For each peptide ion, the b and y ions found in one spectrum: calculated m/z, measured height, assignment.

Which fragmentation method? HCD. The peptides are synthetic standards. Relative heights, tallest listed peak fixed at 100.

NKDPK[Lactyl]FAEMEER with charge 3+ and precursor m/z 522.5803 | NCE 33
175.119 | 100 "y1",
304.162 | 14 "y2",
358.172 | 23 "b3",
433.204 | 11 "y3",
564.245 | 20 "y4",
655.341 | 13 "b5",
693.287 | 26 "y5",
764.324 | 25 "y6",
911.393 | 18 "y7"

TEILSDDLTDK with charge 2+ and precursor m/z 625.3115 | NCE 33
147.113 | 100 "y1",
231.098 | 22 "b2",
262.140 | 6 "y2",
344.182 | 36 "b3",
457.266 | 11 "b4",
544.298 | 13 "b5",
793.357 | 11 "y7"

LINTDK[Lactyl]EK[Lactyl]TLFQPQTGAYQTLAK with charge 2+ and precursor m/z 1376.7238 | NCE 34
147.113 | 11 "y1",
227.175 | 9 "b2",
557.293 | 9 "b5",
560.340 | 11 "y5",
723.404 | 24 "y6",
851.462 | 18 "y8",
886.452 | 10 "b7",
952.510 | 16 "y9",
1177.621 | 100 "y11",
1452.748 | 21 "y13",
1565.832 | 10 "y14",
1866.996 | 10 "y16"

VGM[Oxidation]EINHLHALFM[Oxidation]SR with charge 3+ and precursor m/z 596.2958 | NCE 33
157.097 | 44 "b2",
175.119 | 46 "y1",
304.133 | 21 "b3",
439.221 | 57 "y7^2",
495.763 | 13 "y8^2",
556.255 | 34 "y4",
564.293 | 16 "y9^2",
621.314 | 63 "y10^2",
669.339 | 59 "y5",
677.856 | 42 "y11^2",
740.376 | 100 "y6",
742.377 | 87 "y12^2",
815.895 | 28 "y13^2",
844.406 | 83 "y14^2",
877.435 | 85 "y7",
910.445 | 22 "b8",
990.519 | 31 "y8",
1241.621 | 19 "y10"

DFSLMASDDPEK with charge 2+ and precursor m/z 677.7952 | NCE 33
147.113 | 13 "y1",
263.103 | 45 "b2",
276.155 | 8 "y2",
350.135 | 39 "b3",
373.208 | 100 "y3",
463.219 | 5 "b4",
488.235 | 22 "y4",
594.259 | 2 "b5",
603.262 | 10 "y5",
620.282 | 1 "y11^2",
690.294 | 34 "y6",
761.331 | 75 "y7",
892.372 | 82 "y8",
1005.456 | 23 "y9",
1092.488 | 38 "y10"